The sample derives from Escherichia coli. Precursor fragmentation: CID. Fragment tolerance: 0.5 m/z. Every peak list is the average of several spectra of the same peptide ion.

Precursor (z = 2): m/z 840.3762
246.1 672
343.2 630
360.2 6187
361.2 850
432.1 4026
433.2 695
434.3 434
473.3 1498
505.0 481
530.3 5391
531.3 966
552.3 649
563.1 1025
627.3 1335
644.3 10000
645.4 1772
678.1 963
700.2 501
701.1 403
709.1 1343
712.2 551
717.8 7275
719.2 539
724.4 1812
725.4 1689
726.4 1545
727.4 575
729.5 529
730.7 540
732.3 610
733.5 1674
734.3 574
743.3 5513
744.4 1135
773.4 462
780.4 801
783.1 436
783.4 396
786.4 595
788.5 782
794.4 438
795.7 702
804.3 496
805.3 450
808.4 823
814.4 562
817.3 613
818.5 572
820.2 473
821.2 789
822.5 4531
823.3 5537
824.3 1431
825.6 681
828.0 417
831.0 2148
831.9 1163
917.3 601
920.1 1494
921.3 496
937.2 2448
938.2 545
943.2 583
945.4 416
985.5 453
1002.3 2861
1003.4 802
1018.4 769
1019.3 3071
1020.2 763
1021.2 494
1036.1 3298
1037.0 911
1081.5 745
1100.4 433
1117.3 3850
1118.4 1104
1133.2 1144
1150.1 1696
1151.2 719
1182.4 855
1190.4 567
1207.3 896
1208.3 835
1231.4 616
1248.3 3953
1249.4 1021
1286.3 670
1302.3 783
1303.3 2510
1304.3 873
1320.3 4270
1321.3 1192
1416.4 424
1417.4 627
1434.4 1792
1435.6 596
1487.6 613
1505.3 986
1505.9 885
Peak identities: 644.3 y6 | 717.8 y12²⁺ | 360.2 y3 | 743.3 y7 | 530.3 y5 | 1320.3 b11 | 432.1 b3 | 1248.3 y11 | 1117.3 y10 | 1036.1 b8 | 1002.3 y9 | 1303.3 b11-NH3 | 937.2 b7 | 831.0 precursor-H2O²⁺ | 1434.4 y12 or b12 | 645.4 y6 isotope | 1150.1 b9 | 473.3 y4 | 920.1 b7-NH3 | 1321.3 b11 isotope | 1133.2 b9-NH3 | 744.4 y7 isotope | 1118.4 y10 isotope | 563.1 b4 | 1249.4 y11 isotope | 1505.3 b13 | 531.3 y5 isotope | 678.1 b5 | 1037.0 b8 isotope | 1207.3 b10 | 1304.3 b11-NH3 isotope | 361.2 y3 isotope | 1208.3 b10 isotope | 1003.4 y9 isotope | 821.2 b6-NH3 | 1302.3 b11-H2O | 1151.2 b9 isotope | 433.2 b3 isotope | 1231.4 y11-NH3 | 1190.4 b10-NH3 | 938.2 b7 isotope | 820.2 b6-H2O | 1100.4 y10-NH3 | 783.4 y13²⁺
Best hit: NMWMDC[Carbamidomethyl]VVNGINAR
Assignment confidence: 99%
Formula: C69H110N22O21S3
Calculated mass: 1678.7378 Da
Share of listed intensity explained: 64%
Protein match: Inducible ornithine decarboxylase (speF, P24169)
Position in protein: 419-432
Organism: Escherichia coli
Stretches of unproven order: C6-V7, N12-A13